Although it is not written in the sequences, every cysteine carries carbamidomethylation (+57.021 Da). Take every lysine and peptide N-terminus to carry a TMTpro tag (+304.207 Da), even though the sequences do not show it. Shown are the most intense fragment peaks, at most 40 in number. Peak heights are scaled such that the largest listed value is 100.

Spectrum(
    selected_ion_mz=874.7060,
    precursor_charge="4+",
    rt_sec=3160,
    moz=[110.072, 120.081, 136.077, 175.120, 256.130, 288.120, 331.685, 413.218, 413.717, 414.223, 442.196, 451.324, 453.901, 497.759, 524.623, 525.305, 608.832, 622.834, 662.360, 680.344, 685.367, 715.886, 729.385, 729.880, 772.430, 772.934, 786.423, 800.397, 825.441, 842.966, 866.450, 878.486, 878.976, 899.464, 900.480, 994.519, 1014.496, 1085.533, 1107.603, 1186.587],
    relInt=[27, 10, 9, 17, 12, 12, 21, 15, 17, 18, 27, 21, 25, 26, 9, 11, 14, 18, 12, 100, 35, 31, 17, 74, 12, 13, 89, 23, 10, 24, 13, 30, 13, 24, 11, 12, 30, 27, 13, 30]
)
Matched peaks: 175.120 -> y_1; 685.367 -> y_5; 800.397 -> y_6; 899.464 -> y_7; 1014.496 -> y_8; 1085.533 -> y_9; 1186.587 -> y_10; 729.385 -> b_4; 866.450 -> b_5; 994.519 -> b_6; 497.759 -> b_6^2; 1107.603 -> b_7; 622.834 -> b_8^2; 680.344 -> b_9^2; 453.901 -> b_9^3; 729.880 -> b_10^2; 786.423 -> b_11^2; 524.623 -> b_11^3; 842.966 -> b_12^2; 878.486 -> b_13^2; 256.130 -> internal PGT; 288.120 -> internal TAD; 442.196 -> internal PGTAD; 110.072 -> imm H; 120.081 -> imm F; 136.077 -> imm Y
Top candidate: GFYGHQLHDVLIAPGTADLTADVDFSYLR (0.98)
Modifications: only the fixed ones | Calculated monoisotopic mass: 3494.7795 Da | Mass error: +4.4 ppm | Matched intensity: 77% | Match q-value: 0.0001 | Protein match: Protein arginine methyltransferase NDUFAF7, mitochondrial (Ndufaf7, Q9CWG8) | Position in protein: 308-336 | Protein's organism: Mus musculus | Precursor neutral mass: 3494.795 Da | Order not fixed by the main ion series: G1-G4, P14-L19, F25-L28

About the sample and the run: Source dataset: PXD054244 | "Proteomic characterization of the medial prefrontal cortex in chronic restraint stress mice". Sample source (organism): Mus musculus. Experimental condition: material: medial prefrontal cortex. The peptides result from digestion with trypsin. For these measurements the instrument was Orbitrap Fusion Lumos.